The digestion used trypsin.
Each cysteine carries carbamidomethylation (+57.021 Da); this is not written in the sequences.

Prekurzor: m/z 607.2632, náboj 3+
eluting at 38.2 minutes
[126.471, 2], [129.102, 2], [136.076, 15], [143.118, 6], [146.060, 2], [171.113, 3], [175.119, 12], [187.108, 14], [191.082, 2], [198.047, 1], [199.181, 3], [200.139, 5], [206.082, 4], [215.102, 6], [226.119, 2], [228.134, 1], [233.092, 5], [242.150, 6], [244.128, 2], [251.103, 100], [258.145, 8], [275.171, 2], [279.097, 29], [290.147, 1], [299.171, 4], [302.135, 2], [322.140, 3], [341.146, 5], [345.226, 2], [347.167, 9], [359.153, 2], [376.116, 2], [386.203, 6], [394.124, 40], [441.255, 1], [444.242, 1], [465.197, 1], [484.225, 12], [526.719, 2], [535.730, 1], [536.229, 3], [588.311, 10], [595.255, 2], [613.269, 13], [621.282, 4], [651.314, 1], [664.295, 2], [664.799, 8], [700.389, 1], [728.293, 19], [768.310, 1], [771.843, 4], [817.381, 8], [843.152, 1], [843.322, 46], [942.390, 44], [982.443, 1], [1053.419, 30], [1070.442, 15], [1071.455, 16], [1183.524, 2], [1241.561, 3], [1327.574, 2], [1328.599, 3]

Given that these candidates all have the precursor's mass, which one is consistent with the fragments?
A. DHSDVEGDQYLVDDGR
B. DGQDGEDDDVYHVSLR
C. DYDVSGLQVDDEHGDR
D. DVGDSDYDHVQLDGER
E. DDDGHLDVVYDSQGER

Choose C, DYDVSGLQVDDEHGDR. A count of matched b and y ions gives 2 for A, 1 for B, 15 for C, 2 for D and 1 for E.

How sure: 0.99
Assignments: 136.076: imm Y, 143.118: internal GL-CO, 171.113: internal GL, 175.119: y1, 187.108: internal VS, 200.139: internal QV-CO, 215.102: internal DV, 226.119: internal VSG-H2O, 228.134: internal QV, 242.150: internal LQ, 244.128: internal VSG, 251.103: a2, 258.145: internal SGL, 279.097: b2, 290.147: y2, 299.171: internal GLQ, 302.135: internal DVS, 347.167: y3, 359.153: internal DVSG, 376.116: b3-H2O, 386.203: internal SGLQ, 394.124: b3, 465.197: internal YDVS, 484.225: y4, 526.719: y9-H2O++, 535.730: y9++, 595.255: y5-H2O, 613.269: y5, 664.295: y12++, 728.293: y6, 843.322: y7, 942.390: y8, 1053.419: y9-NH3, 1070.442: y9, 1183.524: y10, 1327.574: y12